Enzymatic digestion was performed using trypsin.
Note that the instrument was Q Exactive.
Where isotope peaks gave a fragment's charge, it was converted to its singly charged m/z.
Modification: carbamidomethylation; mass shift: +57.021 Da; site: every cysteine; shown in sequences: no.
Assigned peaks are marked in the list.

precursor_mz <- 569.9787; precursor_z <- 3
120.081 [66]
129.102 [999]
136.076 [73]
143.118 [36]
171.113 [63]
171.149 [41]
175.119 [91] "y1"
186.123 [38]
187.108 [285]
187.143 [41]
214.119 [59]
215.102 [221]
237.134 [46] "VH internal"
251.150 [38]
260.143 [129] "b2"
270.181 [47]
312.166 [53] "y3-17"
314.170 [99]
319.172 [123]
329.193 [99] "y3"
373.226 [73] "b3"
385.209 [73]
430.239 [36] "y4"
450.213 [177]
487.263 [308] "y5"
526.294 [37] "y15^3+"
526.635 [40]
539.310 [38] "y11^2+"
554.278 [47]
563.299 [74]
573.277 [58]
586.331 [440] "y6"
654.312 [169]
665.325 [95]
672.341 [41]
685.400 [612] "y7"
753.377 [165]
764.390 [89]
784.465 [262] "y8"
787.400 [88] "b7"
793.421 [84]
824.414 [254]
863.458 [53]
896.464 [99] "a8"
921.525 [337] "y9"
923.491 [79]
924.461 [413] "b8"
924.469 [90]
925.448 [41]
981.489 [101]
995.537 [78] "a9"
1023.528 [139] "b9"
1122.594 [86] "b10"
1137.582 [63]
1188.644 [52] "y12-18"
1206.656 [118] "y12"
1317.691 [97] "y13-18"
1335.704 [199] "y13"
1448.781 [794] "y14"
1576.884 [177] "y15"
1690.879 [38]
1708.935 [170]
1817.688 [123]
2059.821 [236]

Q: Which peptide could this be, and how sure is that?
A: MKLEEGVHVVVGTPGR (prob. 99%)